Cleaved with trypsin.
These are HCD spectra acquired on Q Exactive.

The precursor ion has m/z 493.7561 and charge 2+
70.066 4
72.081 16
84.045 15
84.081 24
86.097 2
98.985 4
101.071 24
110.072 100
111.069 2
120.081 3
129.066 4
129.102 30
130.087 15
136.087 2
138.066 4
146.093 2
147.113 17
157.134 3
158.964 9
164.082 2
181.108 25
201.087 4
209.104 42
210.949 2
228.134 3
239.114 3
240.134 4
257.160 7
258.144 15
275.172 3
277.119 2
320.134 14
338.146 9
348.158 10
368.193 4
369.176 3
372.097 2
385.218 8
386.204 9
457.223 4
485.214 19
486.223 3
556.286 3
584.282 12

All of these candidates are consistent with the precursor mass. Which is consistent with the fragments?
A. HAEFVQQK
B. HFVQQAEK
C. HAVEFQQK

(A)
Per candidate, the matched b and y ions number 6 for A, 1 for B and 4 for C.

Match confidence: very strong, 99%
Fragment annotation: 72.081 is immonium V; 84.045 is immonium E-H2O; 84.081 is immonium K-NH3; 101.071 is immonium Q; 110.072 is immonium H; 120.081 is immonium F; 129.102 is y1-H2O; 130.087 is y1-NH3; 147.113 is y1; 181.108 is a2; 201.087 is int. AE; 209.104 is b2; 228.134 is int. VQ; 257.160 is y2-H2O; 258.144 is y2-NH3; 275.172 is y2; 277.119 is int. EF; 320.134 is b3-H2O; 338.146 is b3; 348.158 is b6-NH3(2+); 385.218 is y3-H2O; 386.204 is y3-NH3; 457.223 is a4; 485.214 is b4; 556.286 is a5; 584.282 is b5